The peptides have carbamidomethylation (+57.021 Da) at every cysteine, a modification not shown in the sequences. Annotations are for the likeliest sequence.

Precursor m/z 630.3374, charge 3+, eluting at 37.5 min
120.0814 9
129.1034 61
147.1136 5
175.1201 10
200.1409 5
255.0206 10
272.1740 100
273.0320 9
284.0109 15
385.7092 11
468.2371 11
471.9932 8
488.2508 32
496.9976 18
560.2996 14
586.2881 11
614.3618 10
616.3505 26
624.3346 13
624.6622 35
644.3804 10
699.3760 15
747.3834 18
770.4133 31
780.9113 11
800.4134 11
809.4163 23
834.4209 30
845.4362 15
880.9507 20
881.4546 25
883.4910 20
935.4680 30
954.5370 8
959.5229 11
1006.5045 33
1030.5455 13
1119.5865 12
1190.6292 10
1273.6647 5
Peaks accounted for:
175.12  y1
272.17  y2
488.25  y4
616.35  y5
747.38  y6
834.42  y7
935.47  y8
468.24  y8^2+
1006.50  y9
1119.59  y10
560.30  y10^2+
1190.63  y11
780.91  y14^2+
845.44  y15^2+
880.95  y16^2+
200.14  b2
586.29  b5
699.38  b6
770.41  b7
385.71  b7^2+
883.49  b8
954.54  b9
1273.66  b12
809.42  b15^2+
800.41  b15-18^2+
624.33  p-18^3+
624.66  p-17^3+
881.45  y16^2+ 13C
First choice: KAEEQLALATSMKSEPR (prob. 99%)
Modified residues: none | Monoisotopic mass: 1887.9724 Da | Intensity explained: 77% | Source protein: Neutrophil cytosol factor 2 (NCF2, P19878) | Residues: 139-155 | Precursor neutral mass: 1887.990 Da | Order taken from the database: E4-Q5, S14-E15

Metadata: Sample organism: Homo sapiens. Digestion enzyme: trypsin. Fragmented using HCD.